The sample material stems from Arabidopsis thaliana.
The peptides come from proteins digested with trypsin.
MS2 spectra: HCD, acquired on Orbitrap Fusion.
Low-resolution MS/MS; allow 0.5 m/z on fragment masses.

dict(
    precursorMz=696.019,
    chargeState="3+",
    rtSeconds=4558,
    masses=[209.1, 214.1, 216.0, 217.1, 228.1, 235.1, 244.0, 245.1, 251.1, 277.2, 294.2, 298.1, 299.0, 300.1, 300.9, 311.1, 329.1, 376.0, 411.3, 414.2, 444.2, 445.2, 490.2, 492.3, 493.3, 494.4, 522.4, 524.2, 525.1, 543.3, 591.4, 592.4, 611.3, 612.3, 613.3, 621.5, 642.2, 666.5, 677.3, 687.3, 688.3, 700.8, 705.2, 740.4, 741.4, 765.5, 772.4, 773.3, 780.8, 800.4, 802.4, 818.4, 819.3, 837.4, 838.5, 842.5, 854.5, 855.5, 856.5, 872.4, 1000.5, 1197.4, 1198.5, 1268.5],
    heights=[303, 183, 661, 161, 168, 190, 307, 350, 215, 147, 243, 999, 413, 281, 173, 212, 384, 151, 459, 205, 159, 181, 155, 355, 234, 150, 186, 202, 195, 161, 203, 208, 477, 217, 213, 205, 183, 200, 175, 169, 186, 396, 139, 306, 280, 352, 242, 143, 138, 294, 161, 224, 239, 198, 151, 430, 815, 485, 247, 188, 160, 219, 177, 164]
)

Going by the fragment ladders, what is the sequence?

Neutral mass 2085.035 Da (precursor m/z 696.019, 3+).

y series, read from the C-terminus, starting from water plus a proton (19.018):
y ion 298.1: +279.1 = residues left unassigned
y ion 411.3: +113.2 = L/I
y ion 524.2: +112.9 = L/I
y ion 611.3: +87.1 = S
y ion 740.4: +129.1 = E
y ion 854.5: +114.1 = N
y ion 1197.4: +342.9 = residues left unassigned
y ion 1268.5: +71.1 = A
What is left from the last y ion to MH+: 817.5 = residues left unassigned

With a proton (1.007) as the starting point, the b ladder from the N-terminus reads:
b2 216.0: +215.0 = a gap that could be K/Q + S, or N + T
b3 329.1: +113.1 = L/I
b4 492.3: +163.2 = Y
b5 591.4: +99.1 = V
b ion 705.2: +113.8 = a gap consistent with N, or G + G
b ion 818.4: +113.2 = L/I

What the steps support is [215.0]LYV[113.8]LA[342.9]NESLL[279.1]; they leave the rest open. Any L could be I.

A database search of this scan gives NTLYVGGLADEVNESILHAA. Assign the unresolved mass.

Gap 215.0 -> NT (215.091)
Gap 113.8 -> GG (114.043)
Gap 342.9 -> DEV (343.138)
Gap 279.1 -> HAA (279.133)
Its calculated mass is 2085.038 Da, and the precursor gives 2085.035.

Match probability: 99%
Fragment matches:
* 216.0 = b2
* 298.1 = y3
* 311.1 = b3-H2O
* 329.1 = b3
* 411.3 = y4
* 492.3 = b4
* 524.2 = y5
* 591.4 = b5
* 611.3 = y6
* 612.3 = y6 isotope
* 677.3 = a7
* 687.3 = b7-H2O
* 688.3 = b7-NH3
* 705.2 = b7
* 740.4 = y7
* 800.4 = b8-H2O
* 818.4 = b8
* 837.4 = y8-NH3
* 854.5 = y8
* 855.5 = y8 isotope
* 872.4 = b9-NH3
* 1197.4 = y11
* 1198.5 = y11 isotope
* 1268.5 = y12